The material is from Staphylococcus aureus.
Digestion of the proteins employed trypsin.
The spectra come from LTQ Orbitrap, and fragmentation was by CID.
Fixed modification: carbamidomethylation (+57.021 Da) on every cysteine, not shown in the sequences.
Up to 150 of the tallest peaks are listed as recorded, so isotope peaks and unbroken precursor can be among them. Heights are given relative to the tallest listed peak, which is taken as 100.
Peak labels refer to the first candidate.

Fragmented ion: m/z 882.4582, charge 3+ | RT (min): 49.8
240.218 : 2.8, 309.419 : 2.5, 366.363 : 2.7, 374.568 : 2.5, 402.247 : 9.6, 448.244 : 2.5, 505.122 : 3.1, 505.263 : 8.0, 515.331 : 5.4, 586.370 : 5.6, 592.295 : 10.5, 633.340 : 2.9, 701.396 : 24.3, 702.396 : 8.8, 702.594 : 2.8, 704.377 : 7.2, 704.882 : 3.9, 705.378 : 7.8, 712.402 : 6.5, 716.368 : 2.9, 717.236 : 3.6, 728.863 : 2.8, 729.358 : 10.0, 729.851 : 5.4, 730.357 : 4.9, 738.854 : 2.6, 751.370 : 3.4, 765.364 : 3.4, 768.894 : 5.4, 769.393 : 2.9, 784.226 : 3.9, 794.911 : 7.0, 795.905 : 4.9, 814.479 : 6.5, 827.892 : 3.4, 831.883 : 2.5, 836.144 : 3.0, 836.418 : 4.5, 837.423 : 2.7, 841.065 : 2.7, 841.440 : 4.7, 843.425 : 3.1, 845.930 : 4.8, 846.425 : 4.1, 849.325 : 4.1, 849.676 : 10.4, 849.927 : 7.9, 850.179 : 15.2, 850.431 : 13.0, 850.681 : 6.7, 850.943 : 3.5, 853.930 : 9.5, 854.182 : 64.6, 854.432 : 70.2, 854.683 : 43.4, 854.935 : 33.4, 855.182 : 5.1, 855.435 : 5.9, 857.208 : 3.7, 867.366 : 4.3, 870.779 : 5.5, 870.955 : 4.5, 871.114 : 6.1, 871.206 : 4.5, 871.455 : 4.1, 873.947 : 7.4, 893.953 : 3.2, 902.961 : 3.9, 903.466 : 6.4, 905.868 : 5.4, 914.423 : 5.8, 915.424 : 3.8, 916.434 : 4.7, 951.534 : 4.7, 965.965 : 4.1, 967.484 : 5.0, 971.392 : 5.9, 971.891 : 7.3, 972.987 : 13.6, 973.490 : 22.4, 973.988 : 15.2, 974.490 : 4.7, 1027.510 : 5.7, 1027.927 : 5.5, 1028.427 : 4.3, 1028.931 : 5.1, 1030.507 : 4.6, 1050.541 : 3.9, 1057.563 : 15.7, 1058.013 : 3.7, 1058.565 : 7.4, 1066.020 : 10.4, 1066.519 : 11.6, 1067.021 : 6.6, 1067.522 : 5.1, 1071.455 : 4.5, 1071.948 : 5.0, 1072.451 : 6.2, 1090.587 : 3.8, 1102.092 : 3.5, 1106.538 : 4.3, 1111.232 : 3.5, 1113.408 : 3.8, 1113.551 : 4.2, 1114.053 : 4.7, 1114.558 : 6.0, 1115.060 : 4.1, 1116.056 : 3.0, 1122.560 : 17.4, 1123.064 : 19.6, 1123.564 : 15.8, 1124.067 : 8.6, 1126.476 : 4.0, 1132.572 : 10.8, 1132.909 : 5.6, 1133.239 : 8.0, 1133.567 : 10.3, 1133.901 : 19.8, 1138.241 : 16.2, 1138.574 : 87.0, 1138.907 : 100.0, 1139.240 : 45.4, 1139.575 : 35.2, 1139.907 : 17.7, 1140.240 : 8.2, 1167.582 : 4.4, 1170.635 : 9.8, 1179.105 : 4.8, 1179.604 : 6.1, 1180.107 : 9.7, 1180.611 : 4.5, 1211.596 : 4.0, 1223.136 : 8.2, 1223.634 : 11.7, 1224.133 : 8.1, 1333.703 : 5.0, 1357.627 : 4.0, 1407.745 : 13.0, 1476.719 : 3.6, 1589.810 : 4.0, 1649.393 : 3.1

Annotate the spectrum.
mz,ion
402.247,y3
515.331,y4
586.370,y5
701.396,y6
702.396,y6 13C
712.402,b7
814.479,y7
841.440,b8
845.930,y14++
846.425,y14++ 13C
893.953,y15-H2O++
902.961,y15++
903.466,y15++ 13C
967.484,y16++
1057.563,y9
1058.565,y9 13C
1122.560,y19-H2O++
1123.064,y19-H2O++ 13C
1123.564,y19-H2O++ 13C2
1124.067,y19-H2O++ 13C3
1170.635,y10
1211.596,b11
1333.703,y11

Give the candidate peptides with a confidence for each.
AQIATNIENQQTYIDQIDAILNR [0.99]